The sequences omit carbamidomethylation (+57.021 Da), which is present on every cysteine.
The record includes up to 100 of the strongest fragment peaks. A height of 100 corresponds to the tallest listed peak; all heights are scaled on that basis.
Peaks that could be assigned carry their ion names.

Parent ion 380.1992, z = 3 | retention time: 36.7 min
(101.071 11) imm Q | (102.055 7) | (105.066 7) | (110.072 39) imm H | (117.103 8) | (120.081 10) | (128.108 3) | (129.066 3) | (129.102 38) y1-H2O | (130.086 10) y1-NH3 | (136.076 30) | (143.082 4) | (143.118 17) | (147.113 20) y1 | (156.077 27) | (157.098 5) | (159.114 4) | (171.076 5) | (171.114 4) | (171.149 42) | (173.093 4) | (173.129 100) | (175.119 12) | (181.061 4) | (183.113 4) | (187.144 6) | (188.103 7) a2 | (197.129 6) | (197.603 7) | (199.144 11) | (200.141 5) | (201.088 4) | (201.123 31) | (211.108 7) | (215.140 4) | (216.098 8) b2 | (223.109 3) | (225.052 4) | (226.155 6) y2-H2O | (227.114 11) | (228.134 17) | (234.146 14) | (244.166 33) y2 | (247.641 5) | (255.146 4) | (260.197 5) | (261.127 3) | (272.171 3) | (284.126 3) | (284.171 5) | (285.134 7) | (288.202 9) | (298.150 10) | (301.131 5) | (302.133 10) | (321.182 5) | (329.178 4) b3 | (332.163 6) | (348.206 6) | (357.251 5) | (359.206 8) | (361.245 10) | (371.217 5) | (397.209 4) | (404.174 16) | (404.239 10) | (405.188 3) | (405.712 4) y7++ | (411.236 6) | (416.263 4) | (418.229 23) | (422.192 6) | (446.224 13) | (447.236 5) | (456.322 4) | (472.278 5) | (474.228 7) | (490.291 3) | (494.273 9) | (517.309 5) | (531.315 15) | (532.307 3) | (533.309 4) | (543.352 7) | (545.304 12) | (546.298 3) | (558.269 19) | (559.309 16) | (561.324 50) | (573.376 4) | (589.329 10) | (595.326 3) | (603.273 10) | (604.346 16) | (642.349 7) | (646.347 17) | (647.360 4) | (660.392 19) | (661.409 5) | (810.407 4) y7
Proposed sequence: SQLSDLHNPK, fairly high
Mods: none; Molecular formula: C48H79N15O17; Precursor error: -1.8 ppm; Backbone bonds with an ion: 4 of 9; Precursor neutral mass: 1137.576 Da; Residues whose order the peaks leave open: S1-Q2, S4-N8

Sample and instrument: The enzyme used for digestion was trypsin. Dissociation method: HCD.